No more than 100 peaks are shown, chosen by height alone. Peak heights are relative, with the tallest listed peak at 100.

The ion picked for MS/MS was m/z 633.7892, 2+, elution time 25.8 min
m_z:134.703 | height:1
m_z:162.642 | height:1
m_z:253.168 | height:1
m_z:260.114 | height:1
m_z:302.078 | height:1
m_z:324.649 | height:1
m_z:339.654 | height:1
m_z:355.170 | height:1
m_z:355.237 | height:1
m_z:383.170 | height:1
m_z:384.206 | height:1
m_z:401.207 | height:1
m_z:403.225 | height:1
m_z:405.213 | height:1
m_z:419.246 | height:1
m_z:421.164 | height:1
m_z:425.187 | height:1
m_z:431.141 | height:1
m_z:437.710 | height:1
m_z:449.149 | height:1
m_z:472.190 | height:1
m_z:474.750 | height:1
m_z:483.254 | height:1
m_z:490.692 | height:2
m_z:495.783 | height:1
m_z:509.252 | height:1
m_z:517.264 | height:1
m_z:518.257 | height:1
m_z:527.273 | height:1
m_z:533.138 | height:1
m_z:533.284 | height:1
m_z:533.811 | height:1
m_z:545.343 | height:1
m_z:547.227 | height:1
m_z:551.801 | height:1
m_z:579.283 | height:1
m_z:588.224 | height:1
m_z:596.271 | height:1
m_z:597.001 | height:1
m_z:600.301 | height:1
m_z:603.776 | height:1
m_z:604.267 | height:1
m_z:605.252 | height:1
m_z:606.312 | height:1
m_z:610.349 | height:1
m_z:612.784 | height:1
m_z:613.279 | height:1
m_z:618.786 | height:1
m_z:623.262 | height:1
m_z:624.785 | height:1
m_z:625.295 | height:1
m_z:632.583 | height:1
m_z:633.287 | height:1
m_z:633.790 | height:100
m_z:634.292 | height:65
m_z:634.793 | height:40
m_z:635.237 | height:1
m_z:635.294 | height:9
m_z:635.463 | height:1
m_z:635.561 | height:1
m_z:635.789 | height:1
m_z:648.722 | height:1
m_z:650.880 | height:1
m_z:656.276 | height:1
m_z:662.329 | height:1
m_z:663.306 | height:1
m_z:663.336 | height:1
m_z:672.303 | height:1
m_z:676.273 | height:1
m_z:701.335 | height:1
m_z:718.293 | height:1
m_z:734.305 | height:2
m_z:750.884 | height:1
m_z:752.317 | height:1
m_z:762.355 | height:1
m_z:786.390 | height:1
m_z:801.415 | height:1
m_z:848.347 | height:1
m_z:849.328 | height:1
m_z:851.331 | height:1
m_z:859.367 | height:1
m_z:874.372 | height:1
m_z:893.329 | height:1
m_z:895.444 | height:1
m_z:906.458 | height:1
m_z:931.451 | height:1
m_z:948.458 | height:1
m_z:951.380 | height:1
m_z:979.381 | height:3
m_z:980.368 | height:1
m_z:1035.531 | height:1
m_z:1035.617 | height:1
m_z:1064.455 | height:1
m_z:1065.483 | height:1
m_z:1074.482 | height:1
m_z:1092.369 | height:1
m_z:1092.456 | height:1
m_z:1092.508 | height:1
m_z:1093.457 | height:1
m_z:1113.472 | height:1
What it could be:
  C(pyrocam)ASFRENMLR | 60%
What each peak is:
y3 +MLR	419.246
y4 +N	533.284
y5 +E	662.329
y7++ +FR	483.254
b3 +C(pyrocam)AS	302.078
b4 +F	449.149
b5 +R	605.252
b6 +E	734.305
b7 +N	848.347
b8 +M	979.381
b9 +L	1092.456
y6-NH3	801.415
y6-NH3++	401.207
y7-NH3	948.458
y7-NH3++	474.750
y8-NH3++	518.257
b4-H2O	431.141
b5-NH3	588.224
a8	951.380
parent-H2O++	624.785
parent++	633.790
parent++ isotope	634.292
parent++ 2nd isotope	634.793
parent++ 3rd isotope	635.294
y5 isotope	663.336
b9 isotope	1093.457

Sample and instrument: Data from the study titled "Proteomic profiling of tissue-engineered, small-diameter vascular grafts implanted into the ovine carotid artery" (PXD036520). Material from Ovis aries was analysed. Proteins were cut into peptides with trypsin. Spectra were acquired on timsTOF Pro.